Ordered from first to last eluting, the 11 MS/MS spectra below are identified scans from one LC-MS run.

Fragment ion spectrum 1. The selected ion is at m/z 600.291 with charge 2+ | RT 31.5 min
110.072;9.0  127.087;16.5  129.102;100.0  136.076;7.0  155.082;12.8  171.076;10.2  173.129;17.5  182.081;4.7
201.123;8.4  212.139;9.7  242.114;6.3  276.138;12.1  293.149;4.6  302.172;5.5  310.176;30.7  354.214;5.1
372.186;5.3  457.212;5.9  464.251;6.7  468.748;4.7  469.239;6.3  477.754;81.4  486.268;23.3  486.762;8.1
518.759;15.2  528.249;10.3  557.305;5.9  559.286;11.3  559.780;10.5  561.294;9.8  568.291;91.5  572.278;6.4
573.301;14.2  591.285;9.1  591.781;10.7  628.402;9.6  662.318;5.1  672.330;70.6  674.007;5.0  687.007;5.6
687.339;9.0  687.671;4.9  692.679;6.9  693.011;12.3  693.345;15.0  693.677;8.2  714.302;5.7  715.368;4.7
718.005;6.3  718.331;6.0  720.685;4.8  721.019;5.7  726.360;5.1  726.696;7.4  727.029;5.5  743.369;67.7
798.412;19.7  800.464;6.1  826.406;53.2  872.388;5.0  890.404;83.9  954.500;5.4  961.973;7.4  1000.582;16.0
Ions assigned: 182.08 is y(1) +Y; 310.18 is y(2) +K; 457.21 is y(3) +M(+15.99); 528.25 is y(4) +A; 486.27 is b(4); 557.31 is b(5) +A; 672.33 is b(6) +D; 743.37 is b(7) +A; 372.19 is b(7)^2; 890.40 is b(8) +M(+15.99); 293.15 is y(2)-NH3; 464.25 is y(4)-CH4SO; 354.21 is b(3)-NH3; 469.24 is b(4)-NH3; 826.41 is b(8)-CH4SO; 872.39 is b(8)-H2O; 954.50 is b(9)-CH4SO; 568.29 is precursor-CH4SO^2; 591.29 is precursor-H2O^2; 591.78 is precursor-NH3^2; 136.08 is imm Y
Sequence: RLTDADAM(+15.99)KY [almost certain]

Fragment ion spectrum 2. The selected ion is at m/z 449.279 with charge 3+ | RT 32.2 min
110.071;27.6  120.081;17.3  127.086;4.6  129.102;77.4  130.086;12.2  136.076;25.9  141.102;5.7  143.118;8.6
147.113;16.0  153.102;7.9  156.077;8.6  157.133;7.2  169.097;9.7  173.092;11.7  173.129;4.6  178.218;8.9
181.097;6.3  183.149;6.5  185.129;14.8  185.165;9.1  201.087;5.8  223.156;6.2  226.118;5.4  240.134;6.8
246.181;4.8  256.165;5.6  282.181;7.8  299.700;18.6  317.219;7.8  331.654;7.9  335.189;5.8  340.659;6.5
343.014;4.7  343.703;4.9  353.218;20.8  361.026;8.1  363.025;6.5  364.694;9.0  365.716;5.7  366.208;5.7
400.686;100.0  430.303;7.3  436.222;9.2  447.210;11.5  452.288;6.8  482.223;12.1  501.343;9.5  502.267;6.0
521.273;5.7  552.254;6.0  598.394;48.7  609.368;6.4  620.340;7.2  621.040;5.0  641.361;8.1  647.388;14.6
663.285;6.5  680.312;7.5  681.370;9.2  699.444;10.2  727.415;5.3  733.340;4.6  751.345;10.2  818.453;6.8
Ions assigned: 147.11 is y(1) +K; 246.18 is y(2) +V; 317.22 is y(3) +A; 430.30 is y(4) +L; 501.34 is y(5) +A; 598.39 is y(6) +P; 299.70 is y(6)^2; 699.44 is y(7) +T; 609.37 is y(11)^2; 647.39 is b(5); 129.10 is y(1)-H2O; 130.09 is y(1)-NH3; 502.27 is b(4)-NH3; 365.72 is b(6)-H2O^2; 366.21 is b(6)-NH3^2; 256.17 is internal ALA; 282.18 is internal PAL; 353.22 is internal PALA; 452.29 is internal PALAV; 521.27 is internal YQKT; 136.08 is imm Y
Sequence: KVYQKTPALAVK [almost certain]

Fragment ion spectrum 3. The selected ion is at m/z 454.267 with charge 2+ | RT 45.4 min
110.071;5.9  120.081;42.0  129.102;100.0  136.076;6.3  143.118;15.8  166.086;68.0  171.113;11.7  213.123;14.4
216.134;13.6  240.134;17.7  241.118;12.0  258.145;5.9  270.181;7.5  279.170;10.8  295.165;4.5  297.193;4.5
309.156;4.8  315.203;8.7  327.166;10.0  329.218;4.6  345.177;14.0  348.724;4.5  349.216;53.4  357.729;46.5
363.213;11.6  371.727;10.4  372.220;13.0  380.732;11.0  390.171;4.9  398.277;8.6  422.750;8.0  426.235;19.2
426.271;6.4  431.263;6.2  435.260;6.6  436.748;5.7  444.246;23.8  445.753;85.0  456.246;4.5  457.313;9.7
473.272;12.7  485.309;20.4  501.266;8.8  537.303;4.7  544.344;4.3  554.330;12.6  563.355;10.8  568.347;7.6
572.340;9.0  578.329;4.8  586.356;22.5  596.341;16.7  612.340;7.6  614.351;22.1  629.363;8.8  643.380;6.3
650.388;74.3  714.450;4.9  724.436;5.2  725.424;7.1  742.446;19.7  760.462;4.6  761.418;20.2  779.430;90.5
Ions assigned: 166.09 is y(1) +F; 279.17 is y(2) +L; 435.26 is y(4) +VG; 563.36 is y(5) +K; 650.39 is y(6) +S; 779.43 is y(7) +E; 258.15 is b(2) +KE; 345.18 is b(3) +S; 473.27 is b(4) +K; 572.34 is b(5) +V; 629.36 is b(6) +G; 742.45 is b(7) +L; 371.73 is b(7)^2; 761.42 is y(7)-H2O; 240.13 is b(2)-H2O; 241.12 is b(2)-NH3; 327.17 is b(3)-H2O; 456.25 is b(4)-NH3; 554.33 is b(5)-H2O; 612.34 is b(6)-NH3; 724.44 is b(7)-H2O; 725.42 is b(7)-NH3; 363.21 is b(7)-NH3^2; 544.34 is a(5); 714.45 is a(7); 445.75 is precursor-NH3^2; 143.12 is internal GL-CO; 171.11 is internal GL; 216.13 is internal SK; 270.18 is internal VGL; 297.19 is internal SKV-H2O; 315.20 is internal SKV; 398.28 is internal KVGL; 444.25 is internal ESKV; 120.08 is imm F
Sequence: KESKVGLF [almost certain]

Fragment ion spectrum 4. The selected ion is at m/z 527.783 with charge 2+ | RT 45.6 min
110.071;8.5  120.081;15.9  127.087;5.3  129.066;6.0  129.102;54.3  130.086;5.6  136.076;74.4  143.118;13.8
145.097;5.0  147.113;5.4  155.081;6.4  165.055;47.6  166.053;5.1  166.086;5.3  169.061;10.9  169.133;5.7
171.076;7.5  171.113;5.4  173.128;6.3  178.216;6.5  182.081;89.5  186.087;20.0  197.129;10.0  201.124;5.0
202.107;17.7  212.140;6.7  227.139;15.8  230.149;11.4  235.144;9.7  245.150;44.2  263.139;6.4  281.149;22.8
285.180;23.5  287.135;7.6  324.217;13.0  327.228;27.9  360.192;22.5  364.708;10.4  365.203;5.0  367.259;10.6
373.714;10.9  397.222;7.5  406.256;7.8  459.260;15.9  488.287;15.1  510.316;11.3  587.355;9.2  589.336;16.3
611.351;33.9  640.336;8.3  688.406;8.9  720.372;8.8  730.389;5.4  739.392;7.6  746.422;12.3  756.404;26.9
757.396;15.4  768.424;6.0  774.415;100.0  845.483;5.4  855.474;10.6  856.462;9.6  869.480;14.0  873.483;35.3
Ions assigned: 182.08 is y(1) +Y; 281.15 is y(2) +V; 640.34 is y(5) +PVY; 768.42 is y(6) +K; 869.48 is y(7) +T; 186.09 is b(2) +GQ; 287.14 is b(3) +T; 611.35 is b(6) +KPV; 774.42 is b(7) +Y; 873.48 is b(8) +V; 263.14 is y(2)-H2O; 169.06 is b(2)-NH3; 397.22 is b(4)-H2O; 756.40 is b(7)-H2O; 855.47 is b(8)-H2O; 856.46 is b(8)-NH3; 746.42 is a(7); 845.48 is a(8); 169.13 is internal PV-CO; 197.13 is internal PV; 212.14 is internal TK-H2O; 230.15 is internal TK; 360.19 is internal PVY; 459.26 is internal PVYV; 488.29 is internal KPVY; 136.08 is imm Y
Sequence: GQTKPVYVY [almost certain]

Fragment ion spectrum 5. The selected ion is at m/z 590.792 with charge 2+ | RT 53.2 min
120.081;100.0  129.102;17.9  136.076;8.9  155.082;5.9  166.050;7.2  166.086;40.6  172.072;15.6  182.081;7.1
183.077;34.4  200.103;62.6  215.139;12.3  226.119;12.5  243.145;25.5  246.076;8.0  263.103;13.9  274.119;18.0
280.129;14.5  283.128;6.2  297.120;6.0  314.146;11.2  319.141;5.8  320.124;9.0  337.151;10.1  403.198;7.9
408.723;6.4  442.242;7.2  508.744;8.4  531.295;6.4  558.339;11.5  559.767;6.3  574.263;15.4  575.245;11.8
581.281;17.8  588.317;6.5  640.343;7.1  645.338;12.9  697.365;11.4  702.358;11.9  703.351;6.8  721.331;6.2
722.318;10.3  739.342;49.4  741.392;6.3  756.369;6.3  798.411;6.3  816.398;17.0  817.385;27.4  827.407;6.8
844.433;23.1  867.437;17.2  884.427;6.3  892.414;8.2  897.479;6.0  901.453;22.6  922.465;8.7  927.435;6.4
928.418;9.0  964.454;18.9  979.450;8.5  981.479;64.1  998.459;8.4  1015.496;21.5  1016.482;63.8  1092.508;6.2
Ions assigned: 166.09 is y(1) +F; 280.13 is y(2) +N; 337.15 is y(3) +G; 739.34 is y(7); 867.44 is y(8) +K; 981.48 is y(9) +N; 200.10 is b(2) +AQ; 314.15 is b(3) +N; 442.24 is b(4) +K; 640.34 is b(6) +PT; 697.37 is b(7) +G; 844.43 is b(8) +F; 901.45 is b(9) +G; 1015.50 is b(10) +N; 263.10 is y(2)-NH3; 319.14 is y(3)-H2O; 320.12 is y(3)-NH3; 721.33 is y(7)-H2O; 722.32 is y(7)-NH3; 964.45 is y(9)-NH3; 1092.51 is y(10)-NH3; 183.08 is b(2)-NH3; 297.12 is b(3)-NH3; 827.41 is b(8)-NH3; 884.43 is b(9)-NH3; 172.07 is internal GN; 243.15 is internal NK; 403.20 is internal PTGF; 574.26 is internal PTGFGN; 120.08 is imm F
Sequence: AQNKPTGFGNF [almost certain]

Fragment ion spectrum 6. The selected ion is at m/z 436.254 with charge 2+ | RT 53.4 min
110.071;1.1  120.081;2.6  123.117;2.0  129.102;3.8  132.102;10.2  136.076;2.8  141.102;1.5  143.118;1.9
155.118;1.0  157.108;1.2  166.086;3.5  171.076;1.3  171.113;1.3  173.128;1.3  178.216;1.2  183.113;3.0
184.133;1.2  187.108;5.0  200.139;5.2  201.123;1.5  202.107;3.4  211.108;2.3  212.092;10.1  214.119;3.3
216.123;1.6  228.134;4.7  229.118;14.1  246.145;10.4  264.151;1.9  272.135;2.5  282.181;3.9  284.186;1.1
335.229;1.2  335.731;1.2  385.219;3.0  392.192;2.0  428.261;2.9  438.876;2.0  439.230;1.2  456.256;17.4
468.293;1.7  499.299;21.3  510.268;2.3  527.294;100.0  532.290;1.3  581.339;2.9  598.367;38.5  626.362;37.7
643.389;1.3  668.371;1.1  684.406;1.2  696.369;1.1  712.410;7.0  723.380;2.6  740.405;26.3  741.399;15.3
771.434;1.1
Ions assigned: 132.10 is y(1) +L; 246.15 is y(2) +N; 272.14 is b(2) +RD; 385.22 is b(3) +L; 456.26 is b(4) +A; 527.29 is b(5) +A; 264.15 is b(5)^2; 626.36 is b(6) +V; 740.41 is b(7) +N; 228.13 is y(2)-H2O; 229.12 is y(2)-NH3; 439.23 is b(4)-NH3; 510.27 is b(5)-NH3; 723.38 is b(7)-NH3; 428.26 is a(4); 499.30 is a(5); 598.37 is a(6); 712.41 is a(7); 143.12 is internal AV-CO; 171.11 is internal AV; 214.12 is internal VN
Sequence: RDLAAVNL [almost certain]

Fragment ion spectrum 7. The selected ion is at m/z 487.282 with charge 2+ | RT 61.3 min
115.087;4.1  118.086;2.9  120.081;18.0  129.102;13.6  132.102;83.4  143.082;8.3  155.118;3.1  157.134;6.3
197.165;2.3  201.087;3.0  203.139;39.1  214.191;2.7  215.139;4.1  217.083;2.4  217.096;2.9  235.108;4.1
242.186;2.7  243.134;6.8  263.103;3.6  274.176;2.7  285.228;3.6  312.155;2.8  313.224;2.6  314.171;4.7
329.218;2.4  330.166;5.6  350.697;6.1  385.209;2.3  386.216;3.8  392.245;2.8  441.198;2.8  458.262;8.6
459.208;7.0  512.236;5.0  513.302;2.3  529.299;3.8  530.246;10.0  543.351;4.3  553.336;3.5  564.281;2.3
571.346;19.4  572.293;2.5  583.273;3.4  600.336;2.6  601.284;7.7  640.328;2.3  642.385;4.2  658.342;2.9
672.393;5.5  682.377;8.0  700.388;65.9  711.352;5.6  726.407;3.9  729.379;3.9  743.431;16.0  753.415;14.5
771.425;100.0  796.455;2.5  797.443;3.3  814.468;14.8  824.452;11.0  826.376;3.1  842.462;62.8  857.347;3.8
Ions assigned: 132.10 is y(1) +L; 203.14 is y(2) +A; 274.18 is y(3) +A; 242.19 is b(2) +KL; 329.22 is b(3) +S; 458.26 is b(4) +E; 571.35 is b(5) +L; 700.39 is b(6) +E; 350.70 is b(6)^2; 771.43 is b(7) +A; 386.22 is b(7)^2; 842.46 is b(8) +A; 385.21 is y(4)-H2O; 553.34 is b(5)-H2O; 682.38 is b(6)-H2O; 753.42 is b(7)-H2O; 824.45 is b(8)-H2O; 214.19 is a(2); 543.35 is a(5); 672.39 is a(6); 743.43 is a(7); 814.47 is a(8); 115.09 is internal AA-CO; 143.08 is internal AA; 201.09 is internal EA; 215.14 is internal EL-CO; 217.08 is internal SE; 243.13 is internal EL; 312.16 is internal LSE-H2O; 314.17 is internal LEA; 330.17 is internal LSE; 459.21 is internal SELE
Sequence: KLSELEAAL [almost certain]

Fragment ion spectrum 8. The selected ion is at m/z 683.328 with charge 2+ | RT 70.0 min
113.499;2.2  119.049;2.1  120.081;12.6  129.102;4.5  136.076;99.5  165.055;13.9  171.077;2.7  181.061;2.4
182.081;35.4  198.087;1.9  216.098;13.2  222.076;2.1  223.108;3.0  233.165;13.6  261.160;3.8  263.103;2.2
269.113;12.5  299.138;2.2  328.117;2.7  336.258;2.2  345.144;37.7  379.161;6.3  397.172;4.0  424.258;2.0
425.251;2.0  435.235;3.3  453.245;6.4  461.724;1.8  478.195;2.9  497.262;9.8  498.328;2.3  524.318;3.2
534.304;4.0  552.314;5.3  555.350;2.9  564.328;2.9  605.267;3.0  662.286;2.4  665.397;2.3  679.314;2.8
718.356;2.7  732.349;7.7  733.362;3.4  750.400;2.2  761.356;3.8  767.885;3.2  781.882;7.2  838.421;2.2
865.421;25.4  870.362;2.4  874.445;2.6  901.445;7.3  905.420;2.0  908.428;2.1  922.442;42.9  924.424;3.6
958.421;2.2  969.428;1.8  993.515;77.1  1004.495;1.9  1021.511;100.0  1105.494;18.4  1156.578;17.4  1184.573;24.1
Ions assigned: 182.08 is y(1) +Y; 345.14 is y(2) +Y; 958.42 is y(8); 1105.49 is y(9) +F; 261.16 is b(2) +FI; 564.33 is b(4) +FR; 750.40 is b(6) +EG; 865.42 is b(7) +D; 922.44 is b(8) +G; 461.72 is b(8)^2; 1021.51 is b(9) +V; 1184.57 is b(10) +Y; 733.36 is b(6)-NH3; 905.42 is b(8)-NH3; 233.17 is a(2); 993.52 is a(9); 1156.58 is a(10); 120.08 is imm F; 136.08 is imm Y
Sequence: FIFREGDGVYY [almost certain]
Probable second peptide in the scan: SQFDFSTGVQSY (2+, m/z 683.30): 216.10 is b(2); 269.11 is y(2); 397.17 is y(3); 478.20 is b(4); 870.36 is b(8); 969.43 is b(9)

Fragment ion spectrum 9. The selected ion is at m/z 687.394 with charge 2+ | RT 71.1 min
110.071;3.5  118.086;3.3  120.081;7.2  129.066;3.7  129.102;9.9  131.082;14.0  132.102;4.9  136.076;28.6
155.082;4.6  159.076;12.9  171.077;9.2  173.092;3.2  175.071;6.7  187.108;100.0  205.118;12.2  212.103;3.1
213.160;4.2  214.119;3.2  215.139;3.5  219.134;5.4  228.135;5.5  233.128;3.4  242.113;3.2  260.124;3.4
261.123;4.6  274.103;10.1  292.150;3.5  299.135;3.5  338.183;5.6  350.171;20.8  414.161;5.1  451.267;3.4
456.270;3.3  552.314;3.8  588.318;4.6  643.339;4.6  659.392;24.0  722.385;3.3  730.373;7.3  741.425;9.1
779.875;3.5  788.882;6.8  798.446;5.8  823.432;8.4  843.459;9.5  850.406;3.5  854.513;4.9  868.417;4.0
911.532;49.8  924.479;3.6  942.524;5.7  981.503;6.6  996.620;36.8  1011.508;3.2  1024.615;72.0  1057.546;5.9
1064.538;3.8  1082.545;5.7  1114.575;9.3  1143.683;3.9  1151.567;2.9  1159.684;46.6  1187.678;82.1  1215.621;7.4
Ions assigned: 187.11 is y(2) +PA; 350.17 is y(3) +Y; 741.43 is b(7); 854.51 is b(8) +L; 911.53 is b(9) +G; 456.27 is b(9)^2; 1024.62 is b(10) +I; 1187.68 is b(11) +Y; 996.62 is a(10); 1159.68 is a(11); 233.13 is internal YP-CO; 261.12 is internal YP; 136.08 is imm Y
Sequence: LSRAIAELGIYPA [highly likely]

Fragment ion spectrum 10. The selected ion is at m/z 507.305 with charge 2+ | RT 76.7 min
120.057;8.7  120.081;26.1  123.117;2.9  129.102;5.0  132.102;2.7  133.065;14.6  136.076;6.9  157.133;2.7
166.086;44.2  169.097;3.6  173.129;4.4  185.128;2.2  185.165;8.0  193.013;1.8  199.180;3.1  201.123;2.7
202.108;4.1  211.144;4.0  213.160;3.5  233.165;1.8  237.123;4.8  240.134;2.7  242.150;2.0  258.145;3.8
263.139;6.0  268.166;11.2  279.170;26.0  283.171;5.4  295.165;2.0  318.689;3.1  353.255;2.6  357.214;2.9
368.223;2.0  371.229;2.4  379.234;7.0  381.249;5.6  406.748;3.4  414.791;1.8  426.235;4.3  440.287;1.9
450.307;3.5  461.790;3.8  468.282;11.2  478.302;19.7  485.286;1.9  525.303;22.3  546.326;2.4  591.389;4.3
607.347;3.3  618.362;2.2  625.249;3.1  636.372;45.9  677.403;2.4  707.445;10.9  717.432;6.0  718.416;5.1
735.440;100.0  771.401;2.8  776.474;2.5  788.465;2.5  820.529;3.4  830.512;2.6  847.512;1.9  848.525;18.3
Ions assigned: 166.09 is y(1) +F; 279.17 is y(2) +I; 546.33 is y(5) +PAV; 258.15 is b(2) +KE; 468.28 is b(4) +PL; 283.17 is b(5)^2 +P; 636.37 is b(6) +A; 318.69 is b(6)^2; 735.44 is b(7) +V; 368.22 is b(7)^2; 848.53 is b(8) +I; 240.13 is b(2)-H2O; 618.36 is b(6)-H2O; 717.43 is b(7)-H2O; 718.42 is b(7)-NH3; 830.51 is b(8)-H2O; 440.29 is a(4); 707.45 is a(7); 820.53 is a(8); 169.10 is internal PA; 185.17 is internal VI-CO; 211.14 is internal PL; 213.16 is internal VI; 268.17 is internal PAV; 379.23 is internal PLPA; 381.25 is internal LPAV; 478.30 is internal PLPAV; 591.39 is internal PLPAVI; 120.08 is imm F
Sequence: KEPLPAVIF [almost certain]

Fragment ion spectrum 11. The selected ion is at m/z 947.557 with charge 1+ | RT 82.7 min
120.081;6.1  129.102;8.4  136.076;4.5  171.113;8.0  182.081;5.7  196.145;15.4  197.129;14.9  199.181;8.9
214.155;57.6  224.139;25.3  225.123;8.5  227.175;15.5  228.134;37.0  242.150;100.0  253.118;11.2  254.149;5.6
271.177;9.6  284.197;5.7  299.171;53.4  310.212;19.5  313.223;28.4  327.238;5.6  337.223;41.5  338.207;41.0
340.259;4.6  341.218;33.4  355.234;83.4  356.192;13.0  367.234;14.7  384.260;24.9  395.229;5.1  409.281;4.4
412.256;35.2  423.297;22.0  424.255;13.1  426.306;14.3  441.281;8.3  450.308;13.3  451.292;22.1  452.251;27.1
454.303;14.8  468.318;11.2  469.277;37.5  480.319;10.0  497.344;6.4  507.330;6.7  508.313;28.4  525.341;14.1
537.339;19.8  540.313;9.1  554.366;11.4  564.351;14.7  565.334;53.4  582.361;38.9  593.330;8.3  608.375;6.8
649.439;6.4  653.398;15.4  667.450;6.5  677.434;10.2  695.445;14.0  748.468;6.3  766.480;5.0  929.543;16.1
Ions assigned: 182.08 is y(1) +Y; 253.12 is y(2) +A; 593.33 is y(6); 242.15 is b(2) +QI; 355.23 is b(3) +I; 468.32 is b(4) +L; 525.34 is b(5) +G; 582.36 is b(6) +G; 695.45 is b(7) +L; 766.48 is b(8) +A; 450.31 is b(4)-H2O; 451.29 is b(4)-NH3; 507.33 is b(5)-H2O; 508.31 is b(5)-NH3; 564.35 is b(6)-H2O; 565.33 is b(6)-NH3; 677.43 is b(7)-H2O; 748.47 is b(8)-H2O; 214.16 is a(2); 327.24 is a(3); 497.34 is a(5); 554.37 is a(6); 667.45 is a(7); 929.54 is precursor-H2O; 171.11 is internal LG; 199.18 is internal II-CO; 227.18 is internal II; 228.13 is internal LGG; 284.20 is internal ILG; 299.17 is internal GGLA; 340.26 is internal IIL; 341.22 is internal ILGG; 136.08 is imm Y
Sequence: QIILGGLAY [almost certain]

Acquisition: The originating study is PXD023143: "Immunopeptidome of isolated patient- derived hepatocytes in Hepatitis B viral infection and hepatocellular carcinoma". Taxonomy: Homo sapiens. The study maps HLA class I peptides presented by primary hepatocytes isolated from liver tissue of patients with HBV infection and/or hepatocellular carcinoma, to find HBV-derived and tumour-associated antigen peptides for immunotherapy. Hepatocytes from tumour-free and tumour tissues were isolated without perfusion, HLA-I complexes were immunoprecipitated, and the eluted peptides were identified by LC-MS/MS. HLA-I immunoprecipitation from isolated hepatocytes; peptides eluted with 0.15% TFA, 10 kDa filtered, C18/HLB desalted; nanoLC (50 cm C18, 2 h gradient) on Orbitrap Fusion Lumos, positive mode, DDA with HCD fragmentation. Conditions of this sample: extract: HLA-I bound peptides (immunoprecipitation). There was no protease digestion in this experiment. These are HCD spectra acquired on Orbitrap Fusion Lumos.